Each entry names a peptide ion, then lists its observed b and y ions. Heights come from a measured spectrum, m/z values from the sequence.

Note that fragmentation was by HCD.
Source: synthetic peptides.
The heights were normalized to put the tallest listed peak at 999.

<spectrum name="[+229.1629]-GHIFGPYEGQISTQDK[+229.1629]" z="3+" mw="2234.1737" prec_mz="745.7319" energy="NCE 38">
<productMz>1187.6046 1130.5833 1105.6051 920.5250 838.4773 807.4410 741.4245 720.4089 684.4031 658.3353 619.3613 594.3060 565.7952 537.3347 501.2740 491.3027 424.2506 419.7423 404.2241 376.2757 371.2159 287.1917 269.1710 212.6289</productMz>
<intensity>89 67 67 178 44 866 577 355 644 155 311 289 266 710 200 422 999 178 67 888 422 111 67 44</intensity>
<ann>"b9" "b8" "y8" "y6" "b6" "y5" "b5" "y4" "b4" "b10++" "y3" "b9++" "b8++" "b3" "b7++" "y2" "b2" "b6++" "y5++" "y1" "b5++" "b1" "b3++" "b2++"</ann>
</spectrum>

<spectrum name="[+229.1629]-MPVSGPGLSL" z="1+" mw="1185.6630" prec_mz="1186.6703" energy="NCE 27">
<productMz>1055.5757 968.5436 855.4596 826.4669 798.4381 701.3854 644.3639 630.3457 557.3318 543.3137 486.2922 458.2635 361.2107</productMz>
<intensity>260 440 110 999 20 490 480 130 509 90 180 70 509</intensity>
<ann>"b9" "b8" "b7" "y9" "b6" "b5" "b4" "y7" "b3" "y6" "y5" "b2" "b1"</ann>
</spectrum>

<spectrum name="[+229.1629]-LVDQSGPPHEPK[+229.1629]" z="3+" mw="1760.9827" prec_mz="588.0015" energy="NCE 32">
<productMz>933.5355 926.5145 836.4828 829.4617 772.4402 739.4300 710.3751 685.4082 660.8409 645.3380 602.3711 580.8167 557.3496 539.2982 495.7821 473.3285 467.2714 442.3227 418.7450 376.2757 370.2186 343.2543</productMz>
<intensity>10 20 220 519 80 110 20 70 20 270 200 280 260 20 60 999 310 60 60 90 50 50</intensity>
<ann>"y6" "b7" "y5" "b6" "b5" "y4" "y11++" "b4" "y10++" "b10++" "y3" "b9++" "b3" "y8++" "y7++" "y2" "y6++" "b2" "y5++" "y1" "y4++" "b1"</ann>
</spectrum>